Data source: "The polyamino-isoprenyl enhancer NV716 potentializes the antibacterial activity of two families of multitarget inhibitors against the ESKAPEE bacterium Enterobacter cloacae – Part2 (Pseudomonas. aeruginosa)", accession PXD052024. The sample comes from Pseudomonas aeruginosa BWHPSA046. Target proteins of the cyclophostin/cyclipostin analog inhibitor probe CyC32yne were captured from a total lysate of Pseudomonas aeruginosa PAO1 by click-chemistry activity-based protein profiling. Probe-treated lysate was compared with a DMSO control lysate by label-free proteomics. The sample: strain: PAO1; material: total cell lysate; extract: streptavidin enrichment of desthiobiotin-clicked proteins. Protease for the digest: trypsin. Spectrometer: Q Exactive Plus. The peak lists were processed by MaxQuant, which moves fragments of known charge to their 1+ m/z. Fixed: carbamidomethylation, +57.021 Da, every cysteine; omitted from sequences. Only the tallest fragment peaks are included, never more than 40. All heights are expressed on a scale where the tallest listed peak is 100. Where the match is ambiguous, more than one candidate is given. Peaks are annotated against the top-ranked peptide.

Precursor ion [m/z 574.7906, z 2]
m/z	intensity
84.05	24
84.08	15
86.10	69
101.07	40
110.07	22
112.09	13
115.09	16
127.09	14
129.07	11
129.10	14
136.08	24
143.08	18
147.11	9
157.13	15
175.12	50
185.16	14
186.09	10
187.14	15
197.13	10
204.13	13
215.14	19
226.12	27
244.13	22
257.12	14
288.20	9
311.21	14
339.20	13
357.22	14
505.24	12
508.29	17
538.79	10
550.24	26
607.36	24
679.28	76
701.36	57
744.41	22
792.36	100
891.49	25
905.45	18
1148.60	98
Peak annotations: 84.05 E-H2O immonium, 86.10 L/I immonium, 112.09 R-NH3 immonium, 115.09 a2, 143.08 b2, 175.12 y1, 187.14 int TL-CO, 197.13 int TL-H2O, 215.14 int TL, 226.12 b3-H2O, 244.13 b3, 339.20 b4-H2O, 357.22 b4, 550.24 y4, 679.28 y5, 792.36 y6, 905.45 y7
ID: AATLLETCNR
Confidence: firm, 99%
Order taken from the database: T7-N9